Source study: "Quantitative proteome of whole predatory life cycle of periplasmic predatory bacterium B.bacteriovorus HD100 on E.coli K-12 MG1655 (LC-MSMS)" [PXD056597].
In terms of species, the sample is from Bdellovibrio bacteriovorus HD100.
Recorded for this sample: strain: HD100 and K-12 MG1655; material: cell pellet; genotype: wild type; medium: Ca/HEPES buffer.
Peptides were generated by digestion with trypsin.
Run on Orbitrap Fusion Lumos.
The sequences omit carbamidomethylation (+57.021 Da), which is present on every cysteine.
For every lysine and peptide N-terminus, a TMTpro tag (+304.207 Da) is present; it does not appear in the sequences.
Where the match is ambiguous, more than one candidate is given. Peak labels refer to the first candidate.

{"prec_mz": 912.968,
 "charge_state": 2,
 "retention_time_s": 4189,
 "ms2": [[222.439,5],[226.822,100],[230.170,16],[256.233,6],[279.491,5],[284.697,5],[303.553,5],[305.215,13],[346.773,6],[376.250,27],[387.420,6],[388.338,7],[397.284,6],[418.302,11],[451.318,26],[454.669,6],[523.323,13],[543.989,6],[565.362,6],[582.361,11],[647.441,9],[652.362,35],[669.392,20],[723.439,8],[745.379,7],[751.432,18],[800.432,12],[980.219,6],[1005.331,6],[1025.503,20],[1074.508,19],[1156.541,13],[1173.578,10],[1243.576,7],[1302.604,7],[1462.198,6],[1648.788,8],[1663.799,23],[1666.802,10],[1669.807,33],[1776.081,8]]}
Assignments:
- 451.318: y1
- 582.361: y2
- 669.392: y3
- 800.432: y4
- 1074.508: y6
- 1173.578: y7
- 1302.604: y8
- 376.250: b1
- 523.323: b2
- 652.362: b3
- 751.432: b4
- 1025.503: b6
- 1156.541: b7
- 1243.576: b8
- 723.439: a4
- 305.215: tag ion
Best match: AFEVCNMSMK - 99%
Explained intensity: 45%
From protein: Glutamate dehydrogenase (Bd0717, Q6MPX2)
Protein's organism: Bdellovibrio bacteriovorus
Measured neutral mass: 1823.921 Da
Order not shown by the fragments: C5-N6